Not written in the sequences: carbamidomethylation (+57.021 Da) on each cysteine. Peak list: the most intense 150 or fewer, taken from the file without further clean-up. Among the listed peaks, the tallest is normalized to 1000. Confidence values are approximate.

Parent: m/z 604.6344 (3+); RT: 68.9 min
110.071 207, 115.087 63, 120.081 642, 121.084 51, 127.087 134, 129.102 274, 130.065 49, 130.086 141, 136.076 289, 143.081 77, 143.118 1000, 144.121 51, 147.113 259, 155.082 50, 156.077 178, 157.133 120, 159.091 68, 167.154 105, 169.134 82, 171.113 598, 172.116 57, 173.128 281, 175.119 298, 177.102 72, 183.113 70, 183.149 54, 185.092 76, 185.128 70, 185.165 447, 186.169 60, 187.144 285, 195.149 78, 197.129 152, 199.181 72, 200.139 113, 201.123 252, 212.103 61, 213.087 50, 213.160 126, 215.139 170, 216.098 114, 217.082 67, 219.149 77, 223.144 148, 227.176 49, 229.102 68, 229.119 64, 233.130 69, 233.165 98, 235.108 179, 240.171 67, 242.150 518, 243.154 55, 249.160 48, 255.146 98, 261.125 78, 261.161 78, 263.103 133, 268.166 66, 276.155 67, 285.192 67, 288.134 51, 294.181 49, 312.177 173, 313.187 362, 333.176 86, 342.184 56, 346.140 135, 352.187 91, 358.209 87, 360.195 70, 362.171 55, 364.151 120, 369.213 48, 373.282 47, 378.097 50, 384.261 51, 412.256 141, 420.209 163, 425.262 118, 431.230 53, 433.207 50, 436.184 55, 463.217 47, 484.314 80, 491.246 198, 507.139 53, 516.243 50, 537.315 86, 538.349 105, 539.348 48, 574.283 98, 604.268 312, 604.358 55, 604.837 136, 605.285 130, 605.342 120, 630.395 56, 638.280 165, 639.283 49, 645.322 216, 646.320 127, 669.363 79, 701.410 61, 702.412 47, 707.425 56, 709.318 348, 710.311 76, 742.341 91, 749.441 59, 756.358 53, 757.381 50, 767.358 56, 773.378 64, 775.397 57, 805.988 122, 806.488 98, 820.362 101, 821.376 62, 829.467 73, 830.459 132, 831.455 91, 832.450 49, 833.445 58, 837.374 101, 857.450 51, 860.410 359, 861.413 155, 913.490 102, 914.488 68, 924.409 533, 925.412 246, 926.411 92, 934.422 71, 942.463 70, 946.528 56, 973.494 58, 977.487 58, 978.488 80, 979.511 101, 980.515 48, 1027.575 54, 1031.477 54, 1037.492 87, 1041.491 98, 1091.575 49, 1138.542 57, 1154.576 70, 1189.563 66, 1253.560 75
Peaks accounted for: y1 +K (147.113), y2 +E (276.155), y3 +G (333.176), y4 +S (420.209), y5 +A (491.246), y6 +M(+15.99) (638.280), y7 +A (709.318), y8 +Q (837.374), y9 +S (924.409), y10 +I (1037.492), y11 +T (1138.542), y12 +D (1253.560), b2 +AV (171.113), b3 +A (242.150), b4 +A (313.187), b5 +V (412.256), b8 +FDT (775.397), y1-H2O (129.102), y1-NH3 (130.086), y6-CH4SO (574.283), y7-CH4SO (645.322), y8-CH4SO (773.378), y9-CH4SO (860.410), y10-CH4SO (973.494), y12-CH4SO (1189.563), b8-H2O (757.381), a2 (143.118), a4 (285.192), a5 (384.261), internal ASG (216.098), internal FDT-H2O (346.140), internal VFD (362.171), internal FDT (364.151), internal AVFD (433.207), internal VFDT (463.217), F immonium (120.081), F immonium M+1 (121.084), a2 M+1 (144.121), b2 M+1 (172.116), b3 M+1 (243.154), y6 M+1 (639.283), y7-CH4SO M+1 (646.320), y9-CH4SO M+1 (861.413), y9 M+1 (925.412), y9 M+2 (926.411)
Likeliest peptide: AVAAVFDTISQAM(+15.99)ASGEK, high, 99%
Formula: C77H126N20O28S
Error: +2.3 ppm
Bonds covered: 16 of 17
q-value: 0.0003
Source protein: Integration host factor subunit alpha (GQ588_01185, A0A857DEZ4)
Residues: 24-41
Protein's organism: Dehalobacter restrictus
Residues whose order the peaks leave open: A1-V2

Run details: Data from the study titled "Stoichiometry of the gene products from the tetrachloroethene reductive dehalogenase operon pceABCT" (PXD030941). The sample derives from Dehalobacter restrictus. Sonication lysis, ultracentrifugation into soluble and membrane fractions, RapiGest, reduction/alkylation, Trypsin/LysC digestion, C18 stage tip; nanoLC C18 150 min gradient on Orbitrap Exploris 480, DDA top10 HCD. Digestion: trypsin. Instrument used: Orbitrap Exploris 480. Fragmentation used: HCD.